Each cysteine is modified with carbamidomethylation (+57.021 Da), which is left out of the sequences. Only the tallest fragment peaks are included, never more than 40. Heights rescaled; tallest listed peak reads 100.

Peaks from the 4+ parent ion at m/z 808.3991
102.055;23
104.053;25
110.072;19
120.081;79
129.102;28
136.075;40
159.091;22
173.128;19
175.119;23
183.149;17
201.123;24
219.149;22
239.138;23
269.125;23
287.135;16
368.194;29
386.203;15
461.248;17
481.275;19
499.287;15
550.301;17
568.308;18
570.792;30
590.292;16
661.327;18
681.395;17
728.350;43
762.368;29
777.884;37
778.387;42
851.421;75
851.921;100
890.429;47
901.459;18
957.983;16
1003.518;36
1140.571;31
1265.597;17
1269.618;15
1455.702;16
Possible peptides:
  AGGTVLSILDEMENVFVWEHLQTAEAQSR (99%)
Formula: C141H220N38O47S | Theoretical neutral mass: 3229.5714 Da | Precursor error: -1.3 ppm | Intensity explained: 84% | Bond coverage: 16 of 28 | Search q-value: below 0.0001 | From protein: C-type mannose receptor 2 (Mrc2, Q64449) | Residues the ladder does not order: A1-T4, S7-E13, N14-V15, A26-S28
Assigned peaks:
102.055;23 (Imm-E)
104.053;25 (Imm-M)
110.072;19 (Imm-H)
120.081;79 (Imm-F)
129.102;28 (n/a)
136.075;40 (n/a)
159.091;22 (Imm-W)
173.128;19 (internal TV-CO)
175.119;23 (y1)
183.149;17 (n/a)
201.123;24 (internal TV)
219.149;22 (n/a)
239.138;23 (n/a)
269.125;23 (b4-H2O)
287.135;16 (b4)
368.194;29 (b5-H2O)
386.203;15 (b5)
461.248;17 (y4)
481.275;19 (b6-H2O)
499.287;15 (b6)
550.301;17 (n/a)
568.308;18 (b7-H2O)
570.792;30 (y10++)
590.292;16 (y5)
661.327;18 (y6)
681.395;17 (b8-H2O)
728.350;43 (y12++)
762.368;29 (y7)
777.884;37 (y13++)
778.387;42 (y13++ iso1)
851.421;75 (y14++)
851.921;100 (y14++ iso1)
890.429;47 (y8)
901.459;18 (n/a)
957.983;16 (y16++)
1003.518;36 (y9)
1140.571;31 (y10)
1265.597;17 (n/a)
1269.618;15 (y11)
1455.702;16 (y12)

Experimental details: Species: Mus musculus. Experimental condition: genotype: wild type; material: lung; extract: integral membrane fraction (carbonate-extracted); time: adult. Enzyme: trypsin.